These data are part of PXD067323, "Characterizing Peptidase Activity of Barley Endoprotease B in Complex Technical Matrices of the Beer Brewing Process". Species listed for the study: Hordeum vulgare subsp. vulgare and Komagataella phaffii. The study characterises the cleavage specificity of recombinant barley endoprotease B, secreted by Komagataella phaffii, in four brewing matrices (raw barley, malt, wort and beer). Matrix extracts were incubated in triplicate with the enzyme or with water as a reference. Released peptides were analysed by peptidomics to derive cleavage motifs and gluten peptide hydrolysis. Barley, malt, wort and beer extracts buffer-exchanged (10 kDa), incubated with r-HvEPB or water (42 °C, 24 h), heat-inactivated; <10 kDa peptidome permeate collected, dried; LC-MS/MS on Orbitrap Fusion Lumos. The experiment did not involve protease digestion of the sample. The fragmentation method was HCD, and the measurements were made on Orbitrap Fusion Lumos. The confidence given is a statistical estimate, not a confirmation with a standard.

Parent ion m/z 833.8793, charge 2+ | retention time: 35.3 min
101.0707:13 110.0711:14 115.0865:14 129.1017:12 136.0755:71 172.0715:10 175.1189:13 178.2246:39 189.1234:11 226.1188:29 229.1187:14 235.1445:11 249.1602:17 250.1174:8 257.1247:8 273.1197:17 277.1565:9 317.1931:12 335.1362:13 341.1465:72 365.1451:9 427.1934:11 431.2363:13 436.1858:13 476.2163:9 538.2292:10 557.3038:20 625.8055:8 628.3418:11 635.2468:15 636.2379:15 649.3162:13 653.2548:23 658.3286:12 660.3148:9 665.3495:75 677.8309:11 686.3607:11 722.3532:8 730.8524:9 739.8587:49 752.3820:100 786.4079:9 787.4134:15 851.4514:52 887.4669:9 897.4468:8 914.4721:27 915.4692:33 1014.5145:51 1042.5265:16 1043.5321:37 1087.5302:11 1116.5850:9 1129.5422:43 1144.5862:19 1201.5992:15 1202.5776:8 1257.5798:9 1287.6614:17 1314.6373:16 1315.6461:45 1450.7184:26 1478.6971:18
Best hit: [Gln->pyro-Glu]-QNSPQDYVSPHNAAR
Assignment confidence: 0.90
Explained intensity: 45%; Cleavages seen: 9 of 14; Observed mass: 1665.744 Da
Peak labels: 101.0707 -> imm(Q), 110.0711 -> imm(H), 136.0755 -> imm(Y), 175.1189 -> y1, 257.1247 -> int(NAA), 317.1931 -> y3, 341.1465 -> int(PQD), 427.1934 -> int(NSPQ), 431.2363 -> y4, 538.2292 -> b5, 635.2468 -> b6-18, 653.2548 -> b6, 665.3495 -> y6, 677.8309 -> y12(2+), 752.3820 -> y7, 851.4514 -> y8, 1014.5145 -> y9, 1129.5422 -> y10